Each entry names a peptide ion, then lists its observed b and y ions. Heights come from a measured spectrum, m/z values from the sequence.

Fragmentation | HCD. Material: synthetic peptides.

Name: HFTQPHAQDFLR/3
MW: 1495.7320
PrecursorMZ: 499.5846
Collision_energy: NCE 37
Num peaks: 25
175.119 45 y1
257.624 3 b4++
285.135 67 b2
288.203 6 y2
306.150 5 b5++
374.680 18 b6++
386.182 9 b3
410.198 4 b7++
435.271 62 y3
443.730 42 y7++
474.228 5 b8++
492.257 32 y8++
514.241 36 b4
531.741 14 b9++
550.298 19 y4
606.810 2 y10++
611.294 9 b5
678.357 39 y5
680.344 6 y11++
748.353 3 b6
749.394 100 y6
886.453 25 y7
983.506 55 y8
1111.564 2 y9
1212.612 1 y10

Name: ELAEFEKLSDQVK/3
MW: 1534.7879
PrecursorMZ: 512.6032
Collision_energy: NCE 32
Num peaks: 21
147.113 22 y1
243.134 8 b2
246.181 12 y2
288.653 1 y5++
314.171 2 b3
345.195 1 y6++
374.240 15 y3
409.243 28 y7++
443.214 1 b4
473.764 13 y8++
489.267 14 y4
547.298 100 y9++
576.299 59 y5
611.819 47 y10++
647.338 94 y11++
689.383 45 y6
703.880 5 y12++
817.478 23 y7
946.520 10 y8
1093.589 5 y9
1222.631 1 y10

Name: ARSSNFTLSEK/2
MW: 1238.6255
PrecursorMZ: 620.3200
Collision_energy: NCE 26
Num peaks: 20
147.113 75 y1
228.146 13 b2
276.155 44 y2
363.187 86 y3
382.688 12 b7++
402.210 2 b4
439.230 9 b8++
476.271 25 y4
482.746 11 b9++
516.253 9 b5
577.319 18 y5
663.321 29 b6
724.388 3 y6
764.369 53 b7
838.430 3 y7
877.453 83 b8
925.463 7 y8
964.485 59 b9
1012.495 26 y9
1093.527 100 b10

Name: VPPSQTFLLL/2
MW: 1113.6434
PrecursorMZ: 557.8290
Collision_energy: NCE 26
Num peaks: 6
132.102 26 y1
197.128 15 b2
245.186 26 y2
757.388 36 b7
870.472 100 b8
983.556 31 b9

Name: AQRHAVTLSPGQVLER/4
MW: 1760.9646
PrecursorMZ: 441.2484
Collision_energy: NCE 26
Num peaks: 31
175.119 16 y1
209.126 5 y3++
258.661 7 y4++
282.654 4 b5++
304.162 22 y2
322.182 1 b9+++
332.188 7 b6++
356.204 1 b3
373.540 4 b11+++
382.712 21 b7++
399.727 9 y7++
417.246 95 y3
439.254 28 b8++
443.243 1 y8++
449.249 1 b13+++
482.770 100 b9++
493.263 2 b4
516.314 76 y4
531.296 4 b10++
559.807 31 b11++
564.300 5 b5
623.836 29 b12++
644.373 17 y5
663.369 13 b6
673.370 3 b13++
701.394 14 y6
764.416 5 b7
798.447 3 y7
877.500 10 b8
964.532 19 b9
1118.607 1 b11

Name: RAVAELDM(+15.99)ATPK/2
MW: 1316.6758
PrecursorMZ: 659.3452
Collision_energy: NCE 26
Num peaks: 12
147.113 12 y1
244.166 100 y2
345.213 5 y3
451.724 6 b8++
487.242 4 b9++
527.294 4 b5
537.766 15 b10++
563.286 15 y5
755.405 35 b7
902.440 4 b8
973.477 12 b9
1074.525 74 b10

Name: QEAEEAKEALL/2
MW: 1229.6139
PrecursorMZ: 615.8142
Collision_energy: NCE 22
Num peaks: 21
132.102 57 y1
245.186 46 y2
258.108 47 b2
316.223 3 y3
329.146 12 b3
445.266 5 y4
451.745 4 y8++
458.188 9 b4
487.264 5 y9++
493.725 34 b9++
550.267 100 b10++
573.361 21 y5
587.231 9 b5
644.398 39 y6
658.268 21 b6
773.440 38 y7
902.483 27 y8
915.405 4 b8
973.520 62 y9
986.443 32 b9
1099.527 18 b10

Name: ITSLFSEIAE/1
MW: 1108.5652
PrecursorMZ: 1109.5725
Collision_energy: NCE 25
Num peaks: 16
148.060 2 y1
215.139 6 b2
219.098 6 y2
302.171 19 b3
332.182 8 y3
415.255 24 b4
548.256 24 y5
562.324 47 b5
649.356 16 b6
695.325 14 y6
778.398 100 b7
808.409 3 y7
891.482 46 b8
895.441 3 y8
962.519 20 b9
996.488 1 y9

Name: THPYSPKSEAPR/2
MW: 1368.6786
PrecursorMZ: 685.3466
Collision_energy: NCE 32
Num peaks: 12
239.114 74 b2
272.172 3 y2
343.209 3 y3
436.235 9 y8++
517.767 3 y9++
566.293 54 y10++
586.262 2 b5
634.823 4 y11++
784.431 18 y7
871.463 10 y8
1034.526 6 y9
1131.579 100 y10

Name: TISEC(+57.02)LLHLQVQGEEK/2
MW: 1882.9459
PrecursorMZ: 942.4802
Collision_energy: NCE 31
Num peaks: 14
147.113 87 y1
215.139 54 b2
276.155 88 y2
462.219 94 y4
590.278 48 y5
689.346 50 y6
817.405 37 y7
817.412 37 b7
930.489 52 y8
954.471 18 b8
1067.548 100 y9
1067.555 100 b9
1180.632 43 y10
1294.682 37 b11